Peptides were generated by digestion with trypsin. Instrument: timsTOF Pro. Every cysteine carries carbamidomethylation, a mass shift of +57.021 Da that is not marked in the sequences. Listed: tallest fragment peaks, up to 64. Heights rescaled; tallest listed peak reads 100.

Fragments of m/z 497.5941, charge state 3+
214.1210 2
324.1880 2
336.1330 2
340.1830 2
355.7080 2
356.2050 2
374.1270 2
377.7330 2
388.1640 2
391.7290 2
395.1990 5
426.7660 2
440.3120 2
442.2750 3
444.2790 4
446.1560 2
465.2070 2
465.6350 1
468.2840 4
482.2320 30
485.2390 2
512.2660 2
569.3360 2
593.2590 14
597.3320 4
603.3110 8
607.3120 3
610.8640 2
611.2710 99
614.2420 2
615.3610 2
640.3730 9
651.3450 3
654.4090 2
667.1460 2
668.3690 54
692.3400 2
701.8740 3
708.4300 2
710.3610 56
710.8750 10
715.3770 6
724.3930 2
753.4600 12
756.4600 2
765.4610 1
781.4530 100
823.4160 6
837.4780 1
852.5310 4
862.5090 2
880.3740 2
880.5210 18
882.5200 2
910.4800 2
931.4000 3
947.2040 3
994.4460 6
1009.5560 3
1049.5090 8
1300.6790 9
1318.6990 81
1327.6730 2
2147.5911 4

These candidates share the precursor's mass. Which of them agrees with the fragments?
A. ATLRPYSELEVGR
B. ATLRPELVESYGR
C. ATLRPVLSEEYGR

Answer B: ATLRPELVESYGR.

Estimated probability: 99%
Fragment assignments: 395.1990 [y3]; 482.2320 [y4]; 611.2710 [y5]; 823.4160 [y7]; 1049.5090 [y9]; 603.3110 [y10^2+]; 1318.6990 [y11]; 442.2750 [b4]; 668.3690 [b6]; 781.4530 [b7]; 880.5210 [b8]; 1009.5560 [b9]; 465.2070 [y4-NH3]; 593.2590 [y5-H2O]; 692.3400 [y6-H2O]; 1300.6790 [y11-H2O]; 701.8740 [y12-NH3^2+]; 651.3450 [b6-NH3]; 862.5090 [b8-H2O]; 640.3730 [a6]; 340.1830 [internal-PEL]